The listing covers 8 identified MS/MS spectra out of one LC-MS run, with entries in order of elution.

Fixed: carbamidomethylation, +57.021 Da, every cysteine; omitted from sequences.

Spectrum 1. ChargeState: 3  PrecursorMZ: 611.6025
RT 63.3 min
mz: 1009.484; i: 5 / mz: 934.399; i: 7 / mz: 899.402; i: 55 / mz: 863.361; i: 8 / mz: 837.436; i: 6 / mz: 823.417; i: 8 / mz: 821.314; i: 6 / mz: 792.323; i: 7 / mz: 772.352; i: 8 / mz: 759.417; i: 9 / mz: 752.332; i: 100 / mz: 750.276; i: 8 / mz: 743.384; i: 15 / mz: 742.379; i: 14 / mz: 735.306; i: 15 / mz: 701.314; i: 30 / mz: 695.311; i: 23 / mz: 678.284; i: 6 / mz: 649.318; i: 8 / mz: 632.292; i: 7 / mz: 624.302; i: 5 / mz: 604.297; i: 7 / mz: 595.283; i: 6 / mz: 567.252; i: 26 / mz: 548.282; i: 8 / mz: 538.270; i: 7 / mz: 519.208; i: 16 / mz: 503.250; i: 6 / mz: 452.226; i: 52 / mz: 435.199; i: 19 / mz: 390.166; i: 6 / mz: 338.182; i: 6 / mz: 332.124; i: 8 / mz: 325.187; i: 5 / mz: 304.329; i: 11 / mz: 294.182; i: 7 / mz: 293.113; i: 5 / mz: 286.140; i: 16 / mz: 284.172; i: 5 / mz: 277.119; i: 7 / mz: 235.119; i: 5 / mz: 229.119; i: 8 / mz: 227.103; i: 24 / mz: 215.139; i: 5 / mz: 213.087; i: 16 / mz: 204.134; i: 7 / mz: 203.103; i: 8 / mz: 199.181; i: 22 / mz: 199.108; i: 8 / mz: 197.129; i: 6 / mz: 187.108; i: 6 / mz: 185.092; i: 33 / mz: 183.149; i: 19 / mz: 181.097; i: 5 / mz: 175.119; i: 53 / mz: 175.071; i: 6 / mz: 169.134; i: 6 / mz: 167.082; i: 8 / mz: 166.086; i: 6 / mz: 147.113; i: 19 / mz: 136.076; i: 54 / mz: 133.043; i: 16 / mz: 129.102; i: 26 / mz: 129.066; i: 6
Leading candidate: LPEYECAAFGQDNYR
Certainty: high, 99%
Mods: only the fixed ones
Neutral mass: 1831.786 Da
Annotated peaks: y1 = 175.119, y2 = 338.182, y3 = 452.226, y4 = 567.252, y5 = 695.311, y6 = 752.332, y7 = 899.402, b4 = 503.250, b5 = 632.292, b6 = 792.323, b7 = 863.361, b8 = 934.399, y3-NH3 = 435.199, y5-NH3 = 678.284, y6-NH3 = 735.306, a2 = 183.149, a5 = 604.297, int(PE-CO) = 199.108, int(PE) = 227.103, int(EY) = 293.113, int(PEY) = 390.166, int(PEYE) = 519.208, int(PEYECA) = 750.276, immonium C(cam) = 133.043, immonium Y = 136.076

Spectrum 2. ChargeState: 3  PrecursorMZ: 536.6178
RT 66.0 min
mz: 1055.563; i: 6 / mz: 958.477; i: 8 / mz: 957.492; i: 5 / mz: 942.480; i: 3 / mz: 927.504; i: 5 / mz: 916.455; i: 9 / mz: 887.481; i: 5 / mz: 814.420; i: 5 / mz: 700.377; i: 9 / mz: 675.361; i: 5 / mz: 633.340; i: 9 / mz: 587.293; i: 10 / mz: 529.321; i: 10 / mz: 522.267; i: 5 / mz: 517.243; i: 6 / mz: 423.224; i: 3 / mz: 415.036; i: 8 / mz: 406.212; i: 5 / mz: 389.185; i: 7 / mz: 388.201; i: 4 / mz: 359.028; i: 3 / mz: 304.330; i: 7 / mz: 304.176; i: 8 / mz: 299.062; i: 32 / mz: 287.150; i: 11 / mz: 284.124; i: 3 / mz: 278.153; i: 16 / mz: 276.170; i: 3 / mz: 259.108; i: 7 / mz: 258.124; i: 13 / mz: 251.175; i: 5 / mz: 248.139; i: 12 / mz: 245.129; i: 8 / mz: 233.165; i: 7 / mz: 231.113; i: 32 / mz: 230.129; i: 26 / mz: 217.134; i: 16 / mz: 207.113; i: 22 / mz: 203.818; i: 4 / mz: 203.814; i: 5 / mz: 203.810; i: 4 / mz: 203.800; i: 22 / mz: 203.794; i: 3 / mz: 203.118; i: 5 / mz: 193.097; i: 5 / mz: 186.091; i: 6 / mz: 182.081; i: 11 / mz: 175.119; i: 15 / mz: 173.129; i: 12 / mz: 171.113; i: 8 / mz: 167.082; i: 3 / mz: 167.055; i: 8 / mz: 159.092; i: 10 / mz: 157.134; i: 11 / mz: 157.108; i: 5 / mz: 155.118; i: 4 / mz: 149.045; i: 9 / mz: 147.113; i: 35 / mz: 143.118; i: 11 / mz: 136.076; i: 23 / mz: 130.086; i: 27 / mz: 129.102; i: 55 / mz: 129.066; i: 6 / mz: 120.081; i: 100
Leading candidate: QFLFRPADVQQMK
Certainty: fairly high, 90%
Mods: none
Neutral mass: 1606.832 Da
Annotated peaks: y1 = 147.113, y2 = 278.153, y3 = 406.212, y5 = 633.340, y8 = 916.455, y1-H2O = 129.102, y1-NH3 = 130.086, y3-H2O = 388.201, y3-NH3 = 389.185, y4-NH3 = 517.243, b2-H2O = 258.124, b2-NH3 = 259.108, b5-NH3 = 675.361, b8-H2O = 957.492, b8-NH3 = 958.477, a2 = 248.139, int(PAD) = 284.124, immonium F = 120.081

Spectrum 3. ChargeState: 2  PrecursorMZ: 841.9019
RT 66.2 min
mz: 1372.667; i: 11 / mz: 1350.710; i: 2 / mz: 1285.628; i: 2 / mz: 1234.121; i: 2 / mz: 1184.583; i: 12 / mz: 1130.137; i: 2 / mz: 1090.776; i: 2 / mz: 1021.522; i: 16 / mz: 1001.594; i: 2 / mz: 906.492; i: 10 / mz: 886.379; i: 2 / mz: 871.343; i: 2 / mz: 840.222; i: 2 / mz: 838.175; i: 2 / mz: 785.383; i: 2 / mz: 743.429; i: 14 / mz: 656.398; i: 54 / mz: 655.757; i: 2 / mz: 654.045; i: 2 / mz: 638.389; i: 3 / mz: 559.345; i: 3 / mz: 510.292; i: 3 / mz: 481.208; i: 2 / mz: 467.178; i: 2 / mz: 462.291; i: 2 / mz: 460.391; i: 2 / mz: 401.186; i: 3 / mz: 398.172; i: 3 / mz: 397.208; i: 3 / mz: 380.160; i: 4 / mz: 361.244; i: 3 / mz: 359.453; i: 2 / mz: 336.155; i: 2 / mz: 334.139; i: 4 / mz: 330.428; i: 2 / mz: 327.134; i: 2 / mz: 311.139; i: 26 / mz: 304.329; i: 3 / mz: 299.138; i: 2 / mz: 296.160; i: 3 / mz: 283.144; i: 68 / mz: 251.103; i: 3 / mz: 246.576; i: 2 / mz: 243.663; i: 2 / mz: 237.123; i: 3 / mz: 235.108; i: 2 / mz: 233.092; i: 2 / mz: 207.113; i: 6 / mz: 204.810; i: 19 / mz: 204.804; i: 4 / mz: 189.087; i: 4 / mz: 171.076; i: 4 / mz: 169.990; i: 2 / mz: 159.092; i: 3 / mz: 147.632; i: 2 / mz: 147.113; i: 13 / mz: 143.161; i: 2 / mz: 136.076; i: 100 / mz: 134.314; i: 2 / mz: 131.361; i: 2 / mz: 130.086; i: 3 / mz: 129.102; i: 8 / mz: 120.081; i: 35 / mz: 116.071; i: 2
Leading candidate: YFSTYDYSPPTTIK
Certainty: high, 99%
Mods: none
Neutral mass: 1681.789 Da
Annotated peaks: y1 = 147.113, y3 = 361.244, y4 = 462.291, y5 = 559.345, y6 = 656.398, y7 = 743.429, y8 = 906.492, y9 = 1021.522, y10 = 1184.583, y11 = 1285.628, y12 = 1372.667, b2 = 311.139, b3 = 398.172, y1-H2O = 129.102, y1-NH3 = 130.086, y6-H2O = 638.389, b3-H2O = 380.160, b4-H2O = 481.208, a2 = 283.144, int(ST-H2O) = 171.076, int(ST) = 189.087, int(FS-CO) = 207.113, int(YS-H2O) = 233.092, int(FS) = 235.108, int(YS) = 251.103, int(PPT) = 296.160, int(FST) = 336.155, int(PPTT) = 397.208, int(STYD) = 467.178, int(PPTTI) = 510.292, immonium F = 120.081, immonium Y = 136.076

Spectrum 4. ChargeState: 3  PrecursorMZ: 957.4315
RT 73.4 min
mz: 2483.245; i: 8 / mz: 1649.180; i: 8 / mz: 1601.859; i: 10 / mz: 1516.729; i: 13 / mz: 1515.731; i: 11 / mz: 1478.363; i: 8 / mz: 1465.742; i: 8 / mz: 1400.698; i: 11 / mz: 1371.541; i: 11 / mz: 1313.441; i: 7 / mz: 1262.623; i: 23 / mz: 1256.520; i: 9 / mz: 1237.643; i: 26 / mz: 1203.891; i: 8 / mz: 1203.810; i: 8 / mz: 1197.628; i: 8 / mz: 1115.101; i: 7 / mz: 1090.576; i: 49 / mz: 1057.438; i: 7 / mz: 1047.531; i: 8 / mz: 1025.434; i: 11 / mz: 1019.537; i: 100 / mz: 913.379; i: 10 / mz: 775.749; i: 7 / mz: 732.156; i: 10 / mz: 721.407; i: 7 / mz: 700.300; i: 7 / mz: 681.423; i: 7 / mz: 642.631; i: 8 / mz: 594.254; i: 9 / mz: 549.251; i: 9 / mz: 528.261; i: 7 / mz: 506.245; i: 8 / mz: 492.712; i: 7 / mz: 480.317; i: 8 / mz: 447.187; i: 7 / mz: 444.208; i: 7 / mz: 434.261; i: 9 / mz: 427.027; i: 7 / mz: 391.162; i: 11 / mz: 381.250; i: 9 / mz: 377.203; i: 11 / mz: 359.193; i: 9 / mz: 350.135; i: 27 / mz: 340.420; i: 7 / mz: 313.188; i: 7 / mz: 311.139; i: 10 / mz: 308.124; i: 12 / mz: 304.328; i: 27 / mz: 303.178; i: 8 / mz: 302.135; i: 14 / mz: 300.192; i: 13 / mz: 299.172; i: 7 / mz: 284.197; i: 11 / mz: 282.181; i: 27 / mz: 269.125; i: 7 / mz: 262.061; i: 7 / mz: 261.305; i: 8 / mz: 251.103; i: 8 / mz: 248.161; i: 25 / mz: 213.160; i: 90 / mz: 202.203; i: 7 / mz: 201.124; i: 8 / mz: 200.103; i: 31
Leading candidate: LVAQLADLEECKEDLDDDEYEETK
Certainty: fairly high, 90%
Mods: only the fixed ones
Neutral mass: 2869.273 Da
Annotated peaks: y2 = 248.161, y3 = 377.203, y4 = 506.245, y7 = 913.379, y10 = 1256.520, y11 = 1371.541, b2 = 213.160, b3 = 284.197, y3-H2O = 359.193, int(VAQ) = 299.172, int(AQL) = 313.188

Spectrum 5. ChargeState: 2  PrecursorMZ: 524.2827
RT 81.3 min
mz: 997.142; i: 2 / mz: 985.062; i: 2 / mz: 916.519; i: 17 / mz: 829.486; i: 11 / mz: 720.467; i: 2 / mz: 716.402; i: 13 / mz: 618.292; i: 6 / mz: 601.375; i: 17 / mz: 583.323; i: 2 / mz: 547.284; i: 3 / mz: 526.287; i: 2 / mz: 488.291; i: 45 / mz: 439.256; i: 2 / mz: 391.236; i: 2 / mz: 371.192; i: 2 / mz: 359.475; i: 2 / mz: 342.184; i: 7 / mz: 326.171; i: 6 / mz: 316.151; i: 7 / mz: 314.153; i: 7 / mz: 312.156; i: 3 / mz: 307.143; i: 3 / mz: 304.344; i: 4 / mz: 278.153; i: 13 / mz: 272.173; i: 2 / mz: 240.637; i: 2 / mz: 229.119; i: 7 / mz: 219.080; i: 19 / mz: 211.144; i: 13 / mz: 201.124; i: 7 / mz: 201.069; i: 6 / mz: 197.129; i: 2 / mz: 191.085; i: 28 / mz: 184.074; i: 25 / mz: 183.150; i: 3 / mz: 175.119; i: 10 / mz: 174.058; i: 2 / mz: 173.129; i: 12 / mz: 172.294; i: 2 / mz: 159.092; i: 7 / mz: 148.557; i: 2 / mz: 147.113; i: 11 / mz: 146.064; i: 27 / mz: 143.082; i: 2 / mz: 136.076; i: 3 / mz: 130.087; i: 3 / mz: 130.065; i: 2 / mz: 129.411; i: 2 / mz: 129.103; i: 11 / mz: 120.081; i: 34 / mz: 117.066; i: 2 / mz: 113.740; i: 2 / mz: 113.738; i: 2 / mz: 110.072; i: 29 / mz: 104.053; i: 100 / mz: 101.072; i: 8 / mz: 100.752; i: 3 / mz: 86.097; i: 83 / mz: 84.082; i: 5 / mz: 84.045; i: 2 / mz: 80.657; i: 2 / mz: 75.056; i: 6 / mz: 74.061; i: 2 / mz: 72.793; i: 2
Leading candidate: MSLDLPIMK
Certainty: high, 99%
Mods: none
Neutral mass: 1046.551 Da
Annotated peaks: y1 = 147.113, y2 = 278.153, y3 = 391.236, y4 = 488.291, y5 = 601.375, y6 = 716.402, y7 = 829.486, y8 = 916.519, b2 = 219.080, y1-H2O = 129.103, y1-NH3 = 130.087, b2-H2O = 201.069, b3-H2O = 314.153, a2 = 191.085, int(SL-CO) = 173.129, int(LP-CO) = 183.150, int(SL) = 201.124, int(LP) = 211.144, int(LD) = 229.119, int(SLD) = 316.151, int(DLP) = 326.171, int(PIM) = 342.184, int(LDLP) = 439.256, immonium K-NH3 = 84.082, immonium L/I = 86.097, immonium M = 104.053

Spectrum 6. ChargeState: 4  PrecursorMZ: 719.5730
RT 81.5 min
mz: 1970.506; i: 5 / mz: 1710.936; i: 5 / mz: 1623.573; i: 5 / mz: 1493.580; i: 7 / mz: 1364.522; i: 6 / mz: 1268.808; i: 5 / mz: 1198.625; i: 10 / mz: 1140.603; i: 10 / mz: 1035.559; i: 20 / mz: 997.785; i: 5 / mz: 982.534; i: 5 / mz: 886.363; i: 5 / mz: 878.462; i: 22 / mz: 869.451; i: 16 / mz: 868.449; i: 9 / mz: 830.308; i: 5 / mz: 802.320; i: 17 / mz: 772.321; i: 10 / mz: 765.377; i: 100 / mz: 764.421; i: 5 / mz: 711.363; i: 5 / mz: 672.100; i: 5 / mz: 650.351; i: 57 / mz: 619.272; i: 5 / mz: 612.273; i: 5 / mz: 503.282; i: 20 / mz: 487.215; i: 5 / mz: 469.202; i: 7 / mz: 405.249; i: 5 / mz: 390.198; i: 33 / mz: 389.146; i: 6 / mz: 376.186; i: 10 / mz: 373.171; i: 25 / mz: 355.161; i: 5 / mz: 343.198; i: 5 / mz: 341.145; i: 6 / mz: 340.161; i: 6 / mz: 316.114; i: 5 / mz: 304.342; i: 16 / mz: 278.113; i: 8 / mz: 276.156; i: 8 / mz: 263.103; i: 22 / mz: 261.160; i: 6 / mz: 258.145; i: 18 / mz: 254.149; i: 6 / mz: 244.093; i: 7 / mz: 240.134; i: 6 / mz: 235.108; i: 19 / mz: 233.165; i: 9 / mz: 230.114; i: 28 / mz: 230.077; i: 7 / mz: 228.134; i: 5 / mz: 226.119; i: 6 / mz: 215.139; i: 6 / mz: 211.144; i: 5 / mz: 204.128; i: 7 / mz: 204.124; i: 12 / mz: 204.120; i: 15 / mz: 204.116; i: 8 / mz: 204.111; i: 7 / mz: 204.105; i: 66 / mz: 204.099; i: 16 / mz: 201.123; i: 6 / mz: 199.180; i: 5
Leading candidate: DNKEGEEYNGGREEQDFIDFLNEK
Certainty: fairly high, 90%
Mods: none
Neutral mass: 2874.263 Da
Annotated peaks: y2 = 276.156, y3 = 390.198, y4 = 503.282, y5 = 650.351, y6 = 765.377, y7 = 878.462, b2 = 230.077, b4 = 487.215, b7 = 802.320, y2-H2O = 258.145, y3-NH3 = 373.171, b3-H2O = 340.161, b3-NH3 = 341.145, b4-H2O = 469.202, b4-H2O^2 = 235.108, int(LN) = 228.134, int(FI-CO) = 233.165, int(QD) = 244.093, int(FI) = 261.160, int(DF) = 263.103, int(YN) = 278.113, int(EGE) = 316.114, int(DFI) = 376.186

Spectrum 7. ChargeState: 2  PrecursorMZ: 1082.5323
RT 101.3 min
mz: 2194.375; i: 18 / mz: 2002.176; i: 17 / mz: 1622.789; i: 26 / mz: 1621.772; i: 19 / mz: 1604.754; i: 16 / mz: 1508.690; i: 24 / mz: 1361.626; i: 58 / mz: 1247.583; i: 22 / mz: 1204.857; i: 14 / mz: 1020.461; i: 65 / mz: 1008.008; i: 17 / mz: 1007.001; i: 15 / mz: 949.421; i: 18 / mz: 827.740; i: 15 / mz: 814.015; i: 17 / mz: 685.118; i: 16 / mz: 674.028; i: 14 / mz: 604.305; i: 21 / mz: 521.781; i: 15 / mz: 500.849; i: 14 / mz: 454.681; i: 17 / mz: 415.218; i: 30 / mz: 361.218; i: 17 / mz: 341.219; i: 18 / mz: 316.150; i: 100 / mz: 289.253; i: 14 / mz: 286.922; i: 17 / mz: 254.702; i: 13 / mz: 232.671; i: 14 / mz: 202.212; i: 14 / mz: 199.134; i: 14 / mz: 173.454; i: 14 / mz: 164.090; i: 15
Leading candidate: SDLVQLFNNLATDEQDSVR
Certainty: high, 99%
Mods: none
Neutral mass: 2163.050 Da
Annotated peaks: y3 = 361.218, y5 = 604.305, y8 = 949.421, y9 = 1020.461, y11 = 1247.583, y12 = 1361.626, y13 = 1508.690, y14 = 1621.772, b3 = 316.150, b4 = 415.218, y14-NH3 = 1604.754, int(LVQ) = 341.219, y14 13C = 1622.789

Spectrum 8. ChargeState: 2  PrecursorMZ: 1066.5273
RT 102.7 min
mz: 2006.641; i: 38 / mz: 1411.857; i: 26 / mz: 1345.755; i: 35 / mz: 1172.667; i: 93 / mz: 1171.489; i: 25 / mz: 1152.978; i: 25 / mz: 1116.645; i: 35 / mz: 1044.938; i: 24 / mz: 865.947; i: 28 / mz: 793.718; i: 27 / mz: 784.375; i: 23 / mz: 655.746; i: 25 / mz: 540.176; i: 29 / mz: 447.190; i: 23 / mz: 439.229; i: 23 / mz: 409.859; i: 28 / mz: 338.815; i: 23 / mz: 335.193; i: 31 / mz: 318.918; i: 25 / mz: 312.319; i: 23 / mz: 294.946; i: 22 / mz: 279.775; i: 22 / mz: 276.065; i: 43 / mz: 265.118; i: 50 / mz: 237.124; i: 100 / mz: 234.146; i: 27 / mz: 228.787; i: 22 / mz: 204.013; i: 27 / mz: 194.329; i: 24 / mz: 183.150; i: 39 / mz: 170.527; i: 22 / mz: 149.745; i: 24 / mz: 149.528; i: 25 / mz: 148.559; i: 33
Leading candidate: TYCDFTTAGGPWTLLLTSK
Certainty: fairly high, 90%
Mods: only the fixed ones
Neutral mass: 2131.040 Da
Annotated peaks: y2 = 234.146, y3 = 335.193, y11 = 1172.667, b2 = 265.118, b4 = 540.176, a2 = 237.124

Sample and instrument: enzyme=trypsin. These spectra were measured on Q Exactive.